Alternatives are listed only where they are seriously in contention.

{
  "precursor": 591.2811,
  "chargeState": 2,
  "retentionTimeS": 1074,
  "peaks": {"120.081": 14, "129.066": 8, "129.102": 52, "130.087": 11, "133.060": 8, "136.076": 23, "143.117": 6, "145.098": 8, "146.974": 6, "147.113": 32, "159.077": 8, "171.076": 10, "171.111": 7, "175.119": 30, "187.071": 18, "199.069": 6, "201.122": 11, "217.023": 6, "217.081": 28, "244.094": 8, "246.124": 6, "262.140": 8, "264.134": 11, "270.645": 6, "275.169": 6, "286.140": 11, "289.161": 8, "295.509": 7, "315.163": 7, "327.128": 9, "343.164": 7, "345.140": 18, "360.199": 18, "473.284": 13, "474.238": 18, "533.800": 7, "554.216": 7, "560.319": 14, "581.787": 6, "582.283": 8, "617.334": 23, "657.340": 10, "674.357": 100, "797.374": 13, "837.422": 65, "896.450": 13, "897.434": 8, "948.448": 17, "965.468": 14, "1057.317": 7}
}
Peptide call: TDQYGGSIANR (prob. 0.99)
Formula: C48H76N16O19
Precursor mass error: +0.3 ppm
Bonds covered: 9 of 10
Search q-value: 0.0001
Order taken from the database: T1-D2
Annotation: y1 +R (175.119), y2 +N (289.161), y3 +A (360.199), y4 +I (473.284), y5 +S (560.319), y6 +G (617.334), y7 +G (674.357), y8 +Y (837.422), y9 +Q (965.468), b2 +TD (217.081), b3 +Q (345.140), y7-NH3 (657.340), y9-NH3 (948.448), y9-H2O++ (474.238), b2-H2O (199.069), b3-H2O (327.128), p-H2O++ (582.283), internal SI (201.122), internal DQ (244.094), immonium Y (136.076)

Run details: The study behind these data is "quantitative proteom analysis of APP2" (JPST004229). Sample species: Arabidopsis thaliana. The digest was prepared with trypsin. Spectra from Orbitrap Exploris 480, fragmentation method HCD.